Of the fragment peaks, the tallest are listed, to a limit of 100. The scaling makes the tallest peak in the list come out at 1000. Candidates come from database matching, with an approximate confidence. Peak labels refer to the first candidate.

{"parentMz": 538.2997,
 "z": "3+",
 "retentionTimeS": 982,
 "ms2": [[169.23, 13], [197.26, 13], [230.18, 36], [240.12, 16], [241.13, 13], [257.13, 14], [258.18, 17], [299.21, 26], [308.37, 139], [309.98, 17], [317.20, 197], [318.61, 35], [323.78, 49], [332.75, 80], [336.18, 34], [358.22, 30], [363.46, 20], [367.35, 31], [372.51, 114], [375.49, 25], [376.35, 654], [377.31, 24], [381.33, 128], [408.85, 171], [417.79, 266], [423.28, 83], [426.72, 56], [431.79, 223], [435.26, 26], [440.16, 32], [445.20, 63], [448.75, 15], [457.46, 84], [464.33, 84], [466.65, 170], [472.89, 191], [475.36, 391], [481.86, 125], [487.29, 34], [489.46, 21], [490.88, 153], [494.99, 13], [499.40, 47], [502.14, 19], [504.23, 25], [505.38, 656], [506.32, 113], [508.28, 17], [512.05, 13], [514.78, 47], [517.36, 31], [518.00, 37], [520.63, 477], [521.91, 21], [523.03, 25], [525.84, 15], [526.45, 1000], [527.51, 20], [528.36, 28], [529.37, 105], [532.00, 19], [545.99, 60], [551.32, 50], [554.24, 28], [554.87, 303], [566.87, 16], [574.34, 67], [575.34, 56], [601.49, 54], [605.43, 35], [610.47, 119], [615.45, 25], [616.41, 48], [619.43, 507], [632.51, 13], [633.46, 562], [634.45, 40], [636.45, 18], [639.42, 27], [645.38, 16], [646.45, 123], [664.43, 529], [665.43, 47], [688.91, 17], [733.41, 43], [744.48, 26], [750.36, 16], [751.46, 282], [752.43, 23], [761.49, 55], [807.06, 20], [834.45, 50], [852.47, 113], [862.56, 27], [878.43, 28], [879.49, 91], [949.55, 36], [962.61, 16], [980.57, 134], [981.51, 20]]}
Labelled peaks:
y1	376.35
y2	505.38
y3	633.46
y3²⁺	317.20
y4	761.49
y4²⁺	381.33
y5	862.56
y5²⁺	431.79
y6	949.55
y6²⁺	475.36
y9²⁺	639.42
b3	336.18
b4	464.33
b5	551.32
b6	664.43
b6²⁺	332.75
b7	751.46
b8	852.47
b9	980.57
b9²⁺	490.88
b10²⁺	554.87
b11²⁺	619.43
y3-H2O	615.45
y3-NH3	616.41
y4-NH3	744.48
b6-H2O	646.45
b7-H2O	733.41
b8-H2O	834.45
b8-H2O²⁺	417.79
b9-H2O²⁺	481.86
b11-H2O²⁺	610.47
y1 iso1	377.31
y2 iso1	506.32
y3 iso1	634.45
b6 iso1	665.43
b7 iso1	752.43
b9 iso1	981.51
Sequence: HVVQSISTQQEK(+229.16)
Confidence in the match: high
Mass error: -0.7 ppm; Cleavages seen: 9 of 11; Protein: ATP synthase peripheral stalk subunit b, mitochondrial (ATP5PB, P24539); Position in protein: 222-233; Organism: Homo sapiens; Measured neutral mass: 1611.877 Da; Order taken from the database: H1-V3

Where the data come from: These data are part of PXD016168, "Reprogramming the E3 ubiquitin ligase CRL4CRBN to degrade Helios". The biological material was derived from Homo sapiens. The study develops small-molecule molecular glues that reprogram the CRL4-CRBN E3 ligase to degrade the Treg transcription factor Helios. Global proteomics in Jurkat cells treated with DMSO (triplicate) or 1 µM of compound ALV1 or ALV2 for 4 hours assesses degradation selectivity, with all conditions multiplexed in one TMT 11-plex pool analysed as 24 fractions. Sample conditions: run type: fraction series; strain: Jurkat; material: cells; health: T-cell acute lymphoblastic leukemia cell line; time: 4 hours; tmt channels: vehicle (DMSO) x3, ALV1 1 µM, ALV2 1 µM; fraction: 23. The protein sample was treated with trypsin for digestion. Which instrument and fragmentation? Orbitrap Fusion Lumos and CID. Fragment masses are of low resolution, good to about 0.5 m/z.